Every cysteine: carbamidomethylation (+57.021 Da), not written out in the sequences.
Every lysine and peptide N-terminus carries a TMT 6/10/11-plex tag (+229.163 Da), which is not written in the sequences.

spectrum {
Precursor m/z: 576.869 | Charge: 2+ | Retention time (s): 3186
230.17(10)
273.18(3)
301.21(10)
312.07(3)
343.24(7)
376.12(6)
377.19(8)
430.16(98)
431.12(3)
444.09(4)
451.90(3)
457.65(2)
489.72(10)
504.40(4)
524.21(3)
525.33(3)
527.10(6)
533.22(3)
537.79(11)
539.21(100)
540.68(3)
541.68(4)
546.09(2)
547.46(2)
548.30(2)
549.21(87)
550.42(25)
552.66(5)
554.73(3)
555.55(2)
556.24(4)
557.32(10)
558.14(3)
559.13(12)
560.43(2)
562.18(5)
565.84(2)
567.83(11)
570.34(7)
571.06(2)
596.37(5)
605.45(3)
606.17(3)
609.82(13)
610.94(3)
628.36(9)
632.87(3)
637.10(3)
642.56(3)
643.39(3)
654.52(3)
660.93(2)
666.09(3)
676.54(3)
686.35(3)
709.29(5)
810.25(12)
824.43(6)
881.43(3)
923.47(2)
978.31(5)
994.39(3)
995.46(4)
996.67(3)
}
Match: LTLAPVGPR (prob. 0.99)
Intensity explained: 30%
Protein: Phosphatidylinositol 4,5-bisphosphate 5-phosphatase A (Inpp5j, P59644)
Position in protein: 57-65
Order not shown by the fragments: P5-V6, P8-R9
Peak assignments:
mz,ion
312.07,y3-NH3+
343.24,b1+
444.09,b2+
539.21,b3-H2O+
557.32,b3+
558.14,b3+ iso1
567.83,precursor-H2O++
596.37,y6+
628.36,b4+
709.29,y7+
810.25,y8+
824.43,b6+
881.43,b7+

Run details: Source organism: Mus musculus. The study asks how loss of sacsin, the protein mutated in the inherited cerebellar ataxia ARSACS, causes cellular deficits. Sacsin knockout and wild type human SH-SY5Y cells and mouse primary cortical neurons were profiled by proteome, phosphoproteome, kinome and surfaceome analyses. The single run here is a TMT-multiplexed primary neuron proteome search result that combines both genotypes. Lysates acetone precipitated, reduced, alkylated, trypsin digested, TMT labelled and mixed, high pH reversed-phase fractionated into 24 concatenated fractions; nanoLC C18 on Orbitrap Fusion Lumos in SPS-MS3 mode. enzyme=trypsin. The spectra were recorded with CID fragmentation. The fragment scans are low resolution (about ±0.5 m/z).